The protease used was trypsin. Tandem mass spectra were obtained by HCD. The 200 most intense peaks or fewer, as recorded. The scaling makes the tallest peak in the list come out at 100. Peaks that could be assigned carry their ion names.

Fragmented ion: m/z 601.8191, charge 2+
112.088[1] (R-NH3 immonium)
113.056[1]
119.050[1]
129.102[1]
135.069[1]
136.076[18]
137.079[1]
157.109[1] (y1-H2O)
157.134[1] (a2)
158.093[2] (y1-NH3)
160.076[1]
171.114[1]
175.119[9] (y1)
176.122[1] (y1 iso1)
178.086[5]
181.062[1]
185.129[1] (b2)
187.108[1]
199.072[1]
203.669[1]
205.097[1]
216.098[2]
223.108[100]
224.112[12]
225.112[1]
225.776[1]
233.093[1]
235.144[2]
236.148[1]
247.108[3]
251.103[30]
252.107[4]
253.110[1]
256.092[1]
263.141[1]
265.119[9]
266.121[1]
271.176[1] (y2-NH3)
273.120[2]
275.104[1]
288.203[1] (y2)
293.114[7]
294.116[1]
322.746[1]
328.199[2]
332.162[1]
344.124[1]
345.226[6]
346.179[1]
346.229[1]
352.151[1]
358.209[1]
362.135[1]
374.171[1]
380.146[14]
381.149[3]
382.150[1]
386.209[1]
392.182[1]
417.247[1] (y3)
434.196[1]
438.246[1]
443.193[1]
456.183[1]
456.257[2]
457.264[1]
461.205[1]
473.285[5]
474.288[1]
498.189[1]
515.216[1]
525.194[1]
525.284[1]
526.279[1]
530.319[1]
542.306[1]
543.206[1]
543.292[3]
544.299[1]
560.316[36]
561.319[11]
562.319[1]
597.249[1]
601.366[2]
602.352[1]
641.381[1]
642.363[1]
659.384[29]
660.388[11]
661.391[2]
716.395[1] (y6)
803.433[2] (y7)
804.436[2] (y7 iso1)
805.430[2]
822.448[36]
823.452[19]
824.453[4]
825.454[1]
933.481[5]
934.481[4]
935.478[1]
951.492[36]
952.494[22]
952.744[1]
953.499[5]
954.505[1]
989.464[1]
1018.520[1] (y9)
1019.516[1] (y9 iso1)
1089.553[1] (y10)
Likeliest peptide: IASQSDAIELR [0.90]
Elemental formula: C50H87N15O19; Monoisotopic mass: 1201.6303 Da; Error: -5.5 ppm; Share of listed intensity explained: 5%; Backbone bonds with an ion: 7 of 10; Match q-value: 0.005; Measured neutral mass: 1201.624 Da